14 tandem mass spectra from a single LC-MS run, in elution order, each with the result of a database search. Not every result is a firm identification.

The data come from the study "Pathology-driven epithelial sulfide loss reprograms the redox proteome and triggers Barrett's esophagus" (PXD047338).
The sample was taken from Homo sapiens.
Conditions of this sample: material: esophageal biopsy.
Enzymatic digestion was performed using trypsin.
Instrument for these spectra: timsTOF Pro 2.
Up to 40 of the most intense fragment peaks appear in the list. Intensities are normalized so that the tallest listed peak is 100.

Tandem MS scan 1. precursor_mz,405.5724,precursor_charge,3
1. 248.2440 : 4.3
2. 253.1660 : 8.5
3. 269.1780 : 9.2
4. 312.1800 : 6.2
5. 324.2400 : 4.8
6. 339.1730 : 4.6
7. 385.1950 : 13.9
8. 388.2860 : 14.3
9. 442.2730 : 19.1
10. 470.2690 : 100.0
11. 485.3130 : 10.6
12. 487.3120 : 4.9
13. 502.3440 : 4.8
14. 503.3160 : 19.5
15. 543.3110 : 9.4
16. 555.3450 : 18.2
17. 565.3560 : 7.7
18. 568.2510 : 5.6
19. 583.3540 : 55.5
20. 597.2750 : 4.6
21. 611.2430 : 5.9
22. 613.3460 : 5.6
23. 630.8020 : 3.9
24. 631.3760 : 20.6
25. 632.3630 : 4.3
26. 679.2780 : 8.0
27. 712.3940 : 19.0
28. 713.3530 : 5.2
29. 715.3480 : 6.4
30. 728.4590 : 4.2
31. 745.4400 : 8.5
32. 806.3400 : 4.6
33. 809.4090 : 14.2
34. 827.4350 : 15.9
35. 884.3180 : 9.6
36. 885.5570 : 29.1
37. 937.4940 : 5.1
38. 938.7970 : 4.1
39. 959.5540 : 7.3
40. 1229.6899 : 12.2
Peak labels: 388.2860: y3 | 503.3160: y4 | 632.3630: y5 | 745.4400: y6 | 470.2690: b4 | 583.3540: b5 | 712.3940: b6 | 253.1660: b2-NH3 | 809.4090: b7-H2O | 442.2730: a4
Potential peptides: {"LRAEIEN[+0.9840]IKK": "80%"}

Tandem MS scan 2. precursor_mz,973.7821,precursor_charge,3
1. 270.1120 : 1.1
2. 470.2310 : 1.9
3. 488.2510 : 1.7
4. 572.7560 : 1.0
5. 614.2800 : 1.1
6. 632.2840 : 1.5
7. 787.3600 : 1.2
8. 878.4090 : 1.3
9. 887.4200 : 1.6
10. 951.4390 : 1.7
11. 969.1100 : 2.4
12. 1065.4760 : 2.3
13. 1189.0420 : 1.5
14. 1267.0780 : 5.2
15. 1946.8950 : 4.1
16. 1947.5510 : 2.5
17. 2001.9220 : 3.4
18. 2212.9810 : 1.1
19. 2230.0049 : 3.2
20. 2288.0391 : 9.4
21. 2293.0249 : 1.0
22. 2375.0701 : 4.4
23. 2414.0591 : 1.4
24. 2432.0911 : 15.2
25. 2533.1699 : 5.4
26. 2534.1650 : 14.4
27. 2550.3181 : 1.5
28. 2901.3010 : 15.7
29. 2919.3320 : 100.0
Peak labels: 572.7560: y10++ | 787.3600: y14++ | 2001.9220: y19 | 1065.4760: y20++ | 2288.0391: y22 | 2375.0701: y23 | 2432.0911: y24 | 2533.1699: y25 | 1267.0780: y25++ | 632.2840: b7 | 878.4090: y17-NH3++ | 2212.9810: y21-H2O | 2414.0591: y24-H2O | 270.1120: b3-H2O | 470.2310: b5-H2O | 614.2800: b7-H2O | 2919.3320: p | 2534.1650: y25 isotope
Potential peptides: {"GETVTGSGTQTQAGATQTVEQDSSHQTGR": "90%"}
PTMs: none
Mass error: +0.2 ppm
Species: Homo sapiens
Peptide ends: one end was not made by the enzyme

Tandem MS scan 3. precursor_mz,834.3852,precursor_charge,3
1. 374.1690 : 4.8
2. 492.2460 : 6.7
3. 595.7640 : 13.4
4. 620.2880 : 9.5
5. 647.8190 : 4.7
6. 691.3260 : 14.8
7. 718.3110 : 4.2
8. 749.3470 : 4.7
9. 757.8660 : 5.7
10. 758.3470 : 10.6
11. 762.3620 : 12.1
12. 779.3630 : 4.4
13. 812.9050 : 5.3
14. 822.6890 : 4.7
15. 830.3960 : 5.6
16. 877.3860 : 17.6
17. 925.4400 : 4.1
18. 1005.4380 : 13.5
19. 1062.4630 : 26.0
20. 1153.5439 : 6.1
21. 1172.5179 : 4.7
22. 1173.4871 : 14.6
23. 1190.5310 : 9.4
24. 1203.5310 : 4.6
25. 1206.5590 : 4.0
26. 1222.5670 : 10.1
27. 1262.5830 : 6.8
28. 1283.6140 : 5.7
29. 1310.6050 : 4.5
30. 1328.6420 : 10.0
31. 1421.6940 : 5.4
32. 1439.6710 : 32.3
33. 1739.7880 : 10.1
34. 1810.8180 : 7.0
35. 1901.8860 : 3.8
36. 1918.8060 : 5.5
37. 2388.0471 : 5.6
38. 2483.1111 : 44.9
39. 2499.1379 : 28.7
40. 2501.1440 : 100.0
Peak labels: 620.2880: y5 | 691.3260: y6 | 762.3620: y7 | 877.3860: y8 | 1005.4380: y9 | 1062.4630: y10 | 1190.5310: y11 | 595.7640: y11++ | 718.3110: y14++ | 758.3470: y22+++ | 2388.0471: y23 | 779.3630: b7 | 1153.5439: b11 | 1439.6710: b14 | 1739.7880: b17 | 1810.8180: b18 | 1172.5179: y11-H2O | 1173.4871: y11-NH3 | 1222.5670: b12-H2O | 2501.1440: p
Potential peptides: {"LDQGN[+0.9840]LHTSVSSAQGQDAAQSEEK": "70%", "LDQ[+0.9840]GNLHTSVSSAQGQDAAQSEEK": "15%"}
Species: Homo sapiens

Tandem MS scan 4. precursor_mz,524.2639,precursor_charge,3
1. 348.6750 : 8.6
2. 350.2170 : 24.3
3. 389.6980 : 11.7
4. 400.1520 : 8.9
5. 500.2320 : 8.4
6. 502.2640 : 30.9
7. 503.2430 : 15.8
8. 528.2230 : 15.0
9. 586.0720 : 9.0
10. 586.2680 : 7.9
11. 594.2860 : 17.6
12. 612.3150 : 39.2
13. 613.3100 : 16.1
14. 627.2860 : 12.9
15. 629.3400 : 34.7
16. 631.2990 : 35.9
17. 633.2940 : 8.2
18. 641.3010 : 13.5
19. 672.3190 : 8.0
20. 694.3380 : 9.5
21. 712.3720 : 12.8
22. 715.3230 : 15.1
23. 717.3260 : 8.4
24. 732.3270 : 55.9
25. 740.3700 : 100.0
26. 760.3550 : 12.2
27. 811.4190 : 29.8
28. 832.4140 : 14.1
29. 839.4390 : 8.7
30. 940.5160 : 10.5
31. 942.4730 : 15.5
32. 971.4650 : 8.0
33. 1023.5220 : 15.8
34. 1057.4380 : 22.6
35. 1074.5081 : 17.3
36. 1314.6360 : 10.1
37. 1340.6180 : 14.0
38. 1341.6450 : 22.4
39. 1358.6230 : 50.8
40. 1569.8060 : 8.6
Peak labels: 502.2640: y5 | 631.2990: y6 | 1074.5081: y10 | 1358.6230: y12 | 350.2170: b3 | 612.3150: b5 | 740.3700: b6 | 839.4390: b7 | 715.3230: y7-NH3 | 1340.6180: y12-H2O | 712.3720: a6
Potential peptides: {"VLHFDQVTENT[-18.0106]TGK": "30%", "VLHFDQVTENTT[-18.0106]GK": "30%", "VLHFDQVTE[-18.0106]NTTGK": "15%", "VLHFDQVT[-18.0106]ENTTGK": "5%"}
Species: Homo sapiens

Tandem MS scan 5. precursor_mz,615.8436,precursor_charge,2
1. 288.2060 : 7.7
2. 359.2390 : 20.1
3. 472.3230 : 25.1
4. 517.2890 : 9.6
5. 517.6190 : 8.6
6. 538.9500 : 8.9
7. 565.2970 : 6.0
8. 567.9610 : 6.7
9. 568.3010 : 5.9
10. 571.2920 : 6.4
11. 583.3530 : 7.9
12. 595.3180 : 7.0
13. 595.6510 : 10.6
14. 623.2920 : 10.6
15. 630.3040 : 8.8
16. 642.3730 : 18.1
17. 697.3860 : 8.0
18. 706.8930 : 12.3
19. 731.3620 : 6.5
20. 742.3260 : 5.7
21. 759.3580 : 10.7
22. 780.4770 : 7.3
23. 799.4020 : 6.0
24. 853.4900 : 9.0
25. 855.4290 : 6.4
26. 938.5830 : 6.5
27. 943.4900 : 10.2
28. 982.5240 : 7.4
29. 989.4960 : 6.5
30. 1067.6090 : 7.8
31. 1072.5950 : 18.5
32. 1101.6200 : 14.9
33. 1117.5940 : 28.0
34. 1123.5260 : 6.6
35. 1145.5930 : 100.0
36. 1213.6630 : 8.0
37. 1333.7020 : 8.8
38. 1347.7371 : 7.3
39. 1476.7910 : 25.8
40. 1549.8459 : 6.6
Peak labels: 288.2060: y2 | 359.2390: y3 | 472.3230: y4 | 583.3530: y5 | 697.3860: y6 | 989.4960: y8 | 1117.5940: y9 | 759.3580: b6 | 943.4900: b8 | 742.3260: b6-NH3 | 855.4290: b7-NH3
Potential peptides: {"LKYENE[-18.0106]LALR": "85%"}
PTMs: dehydration on E6
Mass error: -3.4 ppm

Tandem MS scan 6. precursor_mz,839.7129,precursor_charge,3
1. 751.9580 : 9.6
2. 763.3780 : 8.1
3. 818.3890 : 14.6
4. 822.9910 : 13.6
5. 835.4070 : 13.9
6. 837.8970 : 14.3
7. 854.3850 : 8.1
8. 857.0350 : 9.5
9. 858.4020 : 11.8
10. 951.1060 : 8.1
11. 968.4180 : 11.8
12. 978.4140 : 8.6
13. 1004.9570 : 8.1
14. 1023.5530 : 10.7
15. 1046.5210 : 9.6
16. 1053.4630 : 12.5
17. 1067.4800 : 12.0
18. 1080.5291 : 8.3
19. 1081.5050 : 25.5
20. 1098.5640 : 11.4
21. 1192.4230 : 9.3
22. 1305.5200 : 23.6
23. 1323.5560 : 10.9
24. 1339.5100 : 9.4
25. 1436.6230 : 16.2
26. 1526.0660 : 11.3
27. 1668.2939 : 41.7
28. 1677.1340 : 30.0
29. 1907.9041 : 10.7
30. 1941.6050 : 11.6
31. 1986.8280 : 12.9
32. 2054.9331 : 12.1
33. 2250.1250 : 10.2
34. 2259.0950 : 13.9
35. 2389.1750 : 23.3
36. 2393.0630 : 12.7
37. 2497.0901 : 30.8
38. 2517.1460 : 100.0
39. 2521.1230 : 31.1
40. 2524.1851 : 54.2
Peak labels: 968.4180: y8 | 1081.5050: y9 | 1323.5560: b13 | 1436.6230: b14 | 854.3850: y16-NH3++ | 1305.5200: b13-H2O
Potential peptides: {"SSRP[+15.9949]SM[+15.9949]DSEGGSLLLDEDSEVFK": "30%"}

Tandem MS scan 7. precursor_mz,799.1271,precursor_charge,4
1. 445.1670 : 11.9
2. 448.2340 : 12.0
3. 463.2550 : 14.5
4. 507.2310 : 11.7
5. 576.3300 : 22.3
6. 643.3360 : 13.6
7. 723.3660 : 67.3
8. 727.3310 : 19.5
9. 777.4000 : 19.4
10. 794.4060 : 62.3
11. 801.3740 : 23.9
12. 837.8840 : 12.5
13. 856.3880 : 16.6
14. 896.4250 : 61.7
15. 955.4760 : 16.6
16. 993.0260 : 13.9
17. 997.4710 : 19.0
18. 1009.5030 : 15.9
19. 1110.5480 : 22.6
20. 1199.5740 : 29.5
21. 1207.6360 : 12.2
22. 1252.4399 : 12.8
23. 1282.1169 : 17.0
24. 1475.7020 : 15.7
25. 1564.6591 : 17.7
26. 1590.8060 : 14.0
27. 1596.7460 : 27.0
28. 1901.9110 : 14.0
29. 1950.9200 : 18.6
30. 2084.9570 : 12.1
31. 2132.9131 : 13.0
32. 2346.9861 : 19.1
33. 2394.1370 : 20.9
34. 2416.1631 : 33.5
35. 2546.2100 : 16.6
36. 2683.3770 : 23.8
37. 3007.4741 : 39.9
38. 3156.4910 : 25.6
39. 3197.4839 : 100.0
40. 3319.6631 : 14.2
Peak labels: 463.2550: y4 | 576.3300: y5 | 723.3660: y6 | 794.4060: y7 | 448.2340: y8++ | 1009.5030: y9 | 1110.5480: y10 | 777.4000: y14++ | 955.4760: y17++ | 3007.4741: y26 | 2546.2100: y23-NH3
Potential peptides: {"DAEEWFHT[-18.0106]KSAELNKEVSTNTAM[+15.9949]IQTSK": "20%", "DAEEWFHTKS[-18.0106]AELNKEVSTNTAM[+15.9949]IQTSK": "10%"}

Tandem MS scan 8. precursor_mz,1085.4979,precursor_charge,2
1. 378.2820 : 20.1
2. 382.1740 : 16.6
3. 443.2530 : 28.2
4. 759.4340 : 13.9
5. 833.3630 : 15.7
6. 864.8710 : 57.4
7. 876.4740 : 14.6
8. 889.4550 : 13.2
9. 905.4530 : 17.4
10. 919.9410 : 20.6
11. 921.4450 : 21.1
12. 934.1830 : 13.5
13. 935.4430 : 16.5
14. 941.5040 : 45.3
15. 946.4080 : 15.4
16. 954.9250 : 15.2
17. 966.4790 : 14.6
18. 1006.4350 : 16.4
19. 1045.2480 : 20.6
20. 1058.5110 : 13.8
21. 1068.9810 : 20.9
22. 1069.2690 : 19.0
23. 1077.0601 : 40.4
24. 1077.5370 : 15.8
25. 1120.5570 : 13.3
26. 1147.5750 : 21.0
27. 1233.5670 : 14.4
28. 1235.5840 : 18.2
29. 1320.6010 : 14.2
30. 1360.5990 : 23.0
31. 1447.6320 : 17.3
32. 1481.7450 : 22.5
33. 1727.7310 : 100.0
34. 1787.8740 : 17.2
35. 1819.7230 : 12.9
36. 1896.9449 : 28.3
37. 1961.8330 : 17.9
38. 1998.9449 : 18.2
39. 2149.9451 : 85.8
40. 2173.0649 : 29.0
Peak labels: 1006.4350: y9 | 1233.5670: y11 | 1320.6010: y12 | 1727.7310: y15 | 443.2530: b4 | 1235.5840: b11
Potential peptides: {"SEIIPM[+31.9898]FSNLASDEQDSVR": "40%"}

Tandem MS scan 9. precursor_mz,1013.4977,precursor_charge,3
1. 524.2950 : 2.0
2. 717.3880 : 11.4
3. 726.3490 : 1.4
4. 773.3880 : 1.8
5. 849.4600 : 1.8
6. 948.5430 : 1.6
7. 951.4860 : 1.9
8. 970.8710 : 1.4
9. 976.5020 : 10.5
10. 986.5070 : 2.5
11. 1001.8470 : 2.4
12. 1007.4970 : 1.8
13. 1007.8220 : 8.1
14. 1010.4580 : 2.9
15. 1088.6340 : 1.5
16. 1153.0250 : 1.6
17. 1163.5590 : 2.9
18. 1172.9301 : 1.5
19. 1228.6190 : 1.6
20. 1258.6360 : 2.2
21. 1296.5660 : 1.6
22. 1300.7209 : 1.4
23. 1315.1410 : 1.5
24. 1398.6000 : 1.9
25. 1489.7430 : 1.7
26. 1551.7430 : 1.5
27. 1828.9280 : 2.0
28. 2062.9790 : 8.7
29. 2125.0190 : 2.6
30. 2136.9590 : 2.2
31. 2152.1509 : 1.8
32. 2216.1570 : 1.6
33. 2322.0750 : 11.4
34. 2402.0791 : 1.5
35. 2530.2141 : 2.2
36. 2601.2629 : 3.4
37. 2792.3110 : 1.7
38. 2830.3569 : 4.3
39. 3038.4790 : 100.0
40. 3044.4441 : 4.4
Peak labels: 717.3880: y7 | 976.5020: y10 | 1489.7430: y15 | 1228.6190: y26++ | 1163.5590: b13 | 2062.9790: b22 | 2322.0750: b25 | 1153.0250: b25-NH3++ | 2402.0791: b26-NH3 | 1007.4970: p-H2O+++ | 1007.8220: p-NH3+++ | 3038.4790: p
Potential peptides: {"FSGFGSGAGGKPLEGLSN[+0.9840]GNNITSAPPFASAK": "40%", "FSGFGSGAGGKPLEGLSNGN[+0.9840]NITSAPPFASAK": "5%", "FSGFGSGAGGKPLEGLSNGNN[+0.9840]ITSAPPFASAK": "5%"}

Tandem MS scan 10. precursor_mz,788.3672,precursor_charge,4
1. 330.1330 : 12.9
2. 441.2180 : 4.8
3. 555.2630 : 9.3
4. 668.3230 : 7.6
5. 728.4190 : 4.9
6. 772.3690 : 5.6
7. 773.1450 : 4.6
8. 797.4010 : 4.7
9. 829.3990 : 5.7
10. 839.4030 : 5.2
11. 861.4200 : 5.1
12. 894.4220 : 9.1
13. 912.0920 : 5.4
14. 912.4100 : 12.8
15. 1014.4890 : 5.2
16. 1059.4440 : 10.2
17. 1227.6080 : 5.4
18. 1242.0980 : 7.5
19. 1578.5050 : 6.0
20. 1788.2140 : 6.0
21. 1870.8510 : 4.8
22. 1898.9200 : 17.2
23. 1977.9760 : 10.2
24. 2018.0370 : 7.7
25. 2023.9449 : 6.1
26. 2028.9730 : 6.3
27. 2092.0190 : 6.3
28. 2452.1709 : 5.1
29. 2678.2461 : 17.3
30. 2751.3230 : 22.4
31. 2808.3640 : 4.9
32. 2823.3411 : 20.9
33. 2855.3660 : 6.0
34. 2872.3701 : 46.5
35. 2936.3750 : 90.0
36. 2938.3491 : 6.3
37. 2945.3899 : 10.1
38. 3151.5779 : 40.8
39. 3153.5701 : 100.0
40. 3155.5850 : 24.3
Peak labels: 1059.4440: y8 | 1898.9200: y16 | 1014.4890: y17++ | 839.4030: y21+++ | 2936.3750: y25 | 330.1330: b3 | 2092.0190: b19 | 2872.3701: y25-CH4SO | 772.3690: p-CH4SO++++
Potential peptides: {"DVDAAYM[+15.9949]NKVELEAKVDALM[+31.9898]DEINFMK": "20%", "DVDAAYM[+15.9949]NKVELEAKVDALMDEINFM[+31.9898]K": "15%"}

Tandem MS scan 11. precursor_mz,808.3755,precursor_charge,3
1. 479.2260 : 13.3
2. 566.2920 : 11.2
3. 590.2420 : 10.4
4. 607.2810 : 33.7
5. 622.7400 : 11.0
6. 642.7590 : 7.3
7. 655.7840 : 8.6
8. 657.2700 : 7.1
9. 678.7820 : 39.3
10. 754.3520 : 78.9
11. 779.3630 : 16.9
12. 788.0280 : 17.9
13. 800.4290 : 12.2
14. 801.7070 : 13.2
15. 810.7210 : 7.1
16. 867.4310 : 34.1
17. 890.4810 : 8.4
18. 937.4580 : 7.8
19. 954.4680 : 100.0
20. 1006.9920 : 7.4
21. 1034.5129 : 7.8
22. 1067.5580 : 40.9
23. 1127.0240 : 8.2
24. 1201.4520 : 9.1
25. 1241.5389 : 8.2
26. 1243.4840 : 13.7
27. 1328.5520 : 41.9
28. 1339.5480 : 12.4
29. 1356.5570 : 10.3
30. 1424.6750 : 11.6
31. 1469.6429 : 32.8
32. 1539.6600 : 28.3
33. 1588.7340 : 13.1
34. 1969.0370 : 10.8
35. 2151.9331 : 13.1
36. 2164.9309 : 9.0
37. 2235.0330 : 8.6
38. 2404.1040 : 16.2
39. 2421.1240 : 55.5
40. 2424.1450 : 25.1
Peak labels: 479.2260: y4 | 607.2810: y5 | 754.3520: y6 | 867.4310: y7 | 954.4680: y8 | 1067.5580: y9 | 2151.9331: y19 | 1127.0240: y20++ | 1243.4840: b12 | 1356.5570: b13 | 1469.6429: b14 | 937.4580: y8-NH3 | 2235.0330: y20-H2O | 1339.5480: b13-NH3 | 1539.6600: b15-NH3
Potential peptides: {"AVTGYNDPETGNIISLFQAM[+15.9949]NK with an aluminium ion in place of three protons (+23.958 Da); the site is not settled": "40%"}

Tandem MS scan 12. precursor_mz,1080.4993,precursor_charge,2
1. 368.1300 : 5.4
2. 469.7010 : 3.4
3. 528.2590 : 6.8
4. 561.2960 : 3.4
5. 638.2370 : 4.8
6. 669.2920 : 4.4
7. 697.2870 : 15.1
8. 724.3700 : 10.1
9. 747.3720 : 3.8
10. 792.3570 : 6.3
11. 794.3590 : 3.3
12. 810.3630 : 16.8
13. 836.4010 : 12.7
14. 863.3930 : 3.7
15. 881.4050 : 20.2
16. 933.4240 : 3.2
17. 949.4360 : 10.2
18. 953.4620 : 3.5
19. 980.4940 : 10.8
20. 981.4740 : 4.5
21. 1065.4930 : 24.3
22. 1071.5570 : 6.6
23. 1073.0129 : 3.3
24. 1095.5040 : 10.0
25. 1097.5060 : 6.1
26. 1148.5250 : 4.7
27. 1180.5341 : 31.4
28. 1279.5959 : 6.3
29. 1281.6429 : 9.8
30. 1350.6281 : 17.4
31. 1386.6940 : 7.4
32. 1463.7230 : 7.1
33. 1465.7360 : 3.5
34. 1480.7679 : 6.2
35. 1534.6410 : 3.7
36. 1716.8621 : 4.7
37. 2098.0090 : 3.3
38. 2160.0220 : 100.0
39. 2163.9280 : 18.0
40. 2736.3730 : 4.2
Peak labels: 528.2590: y5 | 724.3700: y7 | 1065.4930: y10 | 1180.5341: y11 | 1279.5959: y12 | 1350.6281: y13 | 1463.7230: y14 | 368.1300: b3 | 697.2870: b6 | 810.3630: b7 | 881.4050: b8 | 980.4940: b9 | 1095.5040: b10 | 949.4360: b18++ | 792.3570: b7-H2O | 863.3930: b8-H2O | 669.2920: a6
Potential peptides: {"M[+15.9949]GYTDILAVDPDEPVHGAPF": "90%"}
PTMs: oxidation on M1
Mass error: -1.9 ppm
Species: Homo sapiens
Peptide ends: one end was not made by the enzyme

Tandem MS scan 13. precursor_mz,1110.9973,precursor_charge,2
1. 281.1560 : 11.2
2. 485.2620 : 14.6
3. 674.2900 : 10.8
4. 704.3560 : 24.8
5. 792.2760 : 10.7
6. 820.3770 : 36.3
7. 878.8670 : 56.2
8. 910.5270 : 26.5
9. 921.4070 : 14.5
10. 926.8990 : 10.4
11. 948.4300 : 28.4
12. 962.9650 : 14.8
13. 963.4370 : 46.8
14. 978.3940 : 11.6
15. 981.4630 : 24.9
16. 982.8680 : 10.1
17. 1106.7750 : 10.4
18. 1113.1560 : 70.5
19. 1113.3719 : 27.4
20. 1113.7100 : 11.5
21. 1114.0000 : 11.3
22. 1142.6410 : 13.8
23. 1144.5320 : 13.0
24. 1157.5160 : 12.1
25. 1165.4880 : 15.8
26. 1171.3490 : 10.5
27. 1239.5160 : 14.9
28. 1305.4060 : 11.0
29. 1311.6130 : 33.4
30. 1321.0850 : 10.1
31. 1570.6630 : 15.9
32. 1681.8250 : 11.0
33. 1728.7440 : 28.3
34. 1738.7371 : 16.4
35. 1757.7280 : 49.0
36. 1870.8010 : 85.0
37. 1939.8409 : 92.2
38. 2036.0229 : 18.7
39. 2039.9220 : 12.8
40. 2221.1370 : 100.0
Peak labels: 981.4630: y8 | 1144.5320: y9 | 704.3560: b6 | 948.4300: b8 | 1570.6630: b13 | 2039.9220: b17 | 1728.7440: y14-NH3 | 1738.7371: b14-H2O
Potential peptides: {"FQVTDLDEEYTDNWLAVY": "90%"}
PTMs: none
Mass error: -4.4 ppm
Species: Homo sapiens
Peptide ends: one end was not made by the enzyme

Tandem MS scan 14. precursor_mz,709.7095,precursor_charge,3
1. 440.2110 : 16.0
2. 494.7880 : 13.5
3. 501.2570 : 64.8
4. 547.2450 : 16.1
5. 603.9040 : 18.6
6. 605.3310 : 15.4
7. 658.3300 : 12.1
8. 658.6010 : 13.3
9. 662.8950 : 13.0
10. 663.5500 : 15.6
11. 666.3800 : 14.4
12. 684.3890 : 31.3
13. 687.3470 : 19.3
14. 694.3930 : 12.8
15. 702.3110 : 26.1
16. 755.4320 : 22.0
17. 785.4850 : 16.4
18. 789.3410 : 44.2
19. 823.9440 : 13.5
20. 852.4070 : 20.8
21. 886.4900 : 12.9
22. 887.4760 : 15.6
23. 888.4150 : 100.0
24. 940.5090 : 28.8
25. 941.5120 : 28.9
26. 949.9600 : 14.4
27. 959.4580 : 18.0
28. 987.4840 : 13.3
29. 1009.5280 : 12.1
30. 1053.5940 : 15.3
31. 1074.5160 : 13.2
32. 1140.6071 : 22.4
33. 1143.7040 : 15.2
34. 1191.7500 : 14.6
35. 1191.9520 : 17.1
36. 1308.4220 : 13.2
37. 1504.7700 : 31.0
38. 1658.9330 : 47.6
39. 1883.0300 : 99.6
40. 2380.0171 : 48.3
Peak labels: 702.3110: y7 | 789.3410: y8 | 888.4150: y9 | 987.4840: y10 | 1074.5160: y11 | 684.3890: b7 | 755.4320: b8 | 940.5090: b10 | 1053.5940: b11 | 1140.6071: b12 | 666.3800: b7-H2O | 941.5120: b10 isotope
Potential peptides: {"LSAVEAIANAISVVSSN[+0.9840]GPGNR": "75%", "LSAVEAIANAISVVSSNGPGN[+0.9840]R": "10%"}
Species: Homo sapiens